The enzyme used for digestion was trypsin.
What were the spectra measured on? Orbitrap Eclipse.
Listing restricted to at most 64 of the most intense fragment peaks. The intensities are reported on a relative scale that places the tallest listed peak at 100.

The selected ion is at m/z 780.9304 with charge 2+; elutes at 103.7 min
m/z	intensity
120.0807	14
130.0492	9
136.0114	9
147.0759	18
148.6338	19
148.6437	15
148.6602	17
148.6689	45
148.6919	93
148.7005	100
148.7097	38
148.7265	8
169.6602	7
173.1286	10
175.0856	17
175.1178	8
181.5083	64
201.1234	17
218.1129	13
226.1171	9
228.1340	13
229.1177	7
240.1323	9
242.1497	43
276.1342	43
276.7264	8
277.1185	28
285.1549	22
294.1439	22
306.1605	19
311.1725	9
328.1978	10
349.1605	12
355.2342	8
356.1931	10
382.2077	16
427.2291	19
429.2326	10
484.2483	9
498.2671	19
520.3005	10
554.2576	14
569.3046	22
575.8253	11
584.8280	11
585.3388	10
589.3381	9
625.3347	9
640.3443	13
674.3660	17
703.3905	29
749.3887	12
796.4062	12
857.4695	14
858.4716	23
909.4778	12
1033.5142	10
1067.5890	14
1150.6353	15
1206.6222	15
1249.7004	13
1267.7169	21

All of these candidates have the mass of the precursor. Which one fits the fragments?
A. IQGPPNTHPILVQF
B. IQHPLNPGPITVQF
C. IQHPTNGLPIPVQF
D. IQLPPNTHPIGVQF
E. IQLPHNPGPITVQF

Selected: E, IQLPHNPGPITVQF. The counts of b and y ions that match are 4 for A, 10 for B, 4 for C, 6 for D and 12 for E.

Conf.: confident, 99%
Ions assigned:
294.1439	y2 +QF
858.4716	y8
1206.6222	y11 +PHN
242.1497	b2 +IQ
355.2342	b3 +L
589.3381	b5 +PH
703.3905	b6 +N
857.4695	b8 +PG
429.2326	b8(2+)
1067.5890	b10 +PI
584.8280	b11(2+) +T
1267.7169	b12 +V
276.1342	y2-18
277.1185	y2-17
1150.6353	b11-18
575.8253	b11-18(2+)
1249.7004	b12-18
349.1605	int(PHN)
120.0807	imm. F